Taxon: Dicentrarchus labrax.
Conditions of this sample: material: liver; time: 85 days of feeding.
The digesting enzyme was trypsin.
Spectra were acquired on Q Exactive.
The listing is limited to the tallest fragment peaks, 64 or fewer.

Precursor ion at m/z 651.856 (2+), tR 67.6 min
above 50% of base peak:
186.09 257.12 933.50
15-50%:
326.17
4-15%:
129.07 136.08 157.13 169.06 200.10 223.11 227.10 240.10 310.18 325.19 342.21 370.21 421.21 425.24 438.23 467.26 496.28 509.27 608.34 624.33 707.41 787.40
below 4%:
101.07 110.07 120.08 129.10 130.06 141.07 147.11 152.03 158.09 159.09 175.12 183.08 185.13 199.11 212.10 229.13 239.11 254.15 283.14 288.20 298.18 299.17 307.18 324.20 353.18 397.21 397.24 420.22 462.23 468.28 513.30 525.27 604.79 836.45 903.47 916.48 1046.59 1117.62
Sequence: GQAIPEVVAQYK (high, 99%)
PTMs: none
Molecular formula: C59H95N15O18
Theoretical neutral mass: 1301.6980 Da
Matched intensity: 85%
Bonds covered: 10 of 11
Protein: formyltetrahydrofolate dehydrogenase (aldh1l1, A0A8C4HCS5)
Position in protein: 106-117
Taxon: Dicentrarchus labrax
Stretches of unproven order: G1-Q2
Fragment ions: 147.11 [y1] | 310.18 [y2] | 438.23 [y3] | 509.27 [y4] | 608.34 [y5] | 707.41 [y6] | 836.45 [y7] | 933.50 [y8] | 1046.59 [y9] | 1117.62 [y10] | 186.09 [b2] | 257.12 [b3] | 370.21 [b4] | 129.10 [y1-H2O] | 420.22 [y3-H2O] | 421.21 [y3-NH3] | 916.48 [y8-NH3] | 169.06 [b2-NH3] | 239.11 [b3-H2O] | 240.10 [b3-NH3] | 353.18 [b4-NH3] | 158.09 [a2] | 229.13 [a3] | 342.21 [a4] | 157.13 [int. AI-CO] | 185.13 [int. AI] | 199.11 [int. PE-CO] | 200.10 [int. QA] | 227.10 [int. PE] | 299.17 [int. VAQ] | 326.17 [int. PEV] | 425.24 [int. PEVV] | 462.23 [int. VAQY] | 496.28 [int. PEVVA] | 624.33 [int. PEVVAQ] | 101.07 [Q immonium] | 136.08 [Y immonium]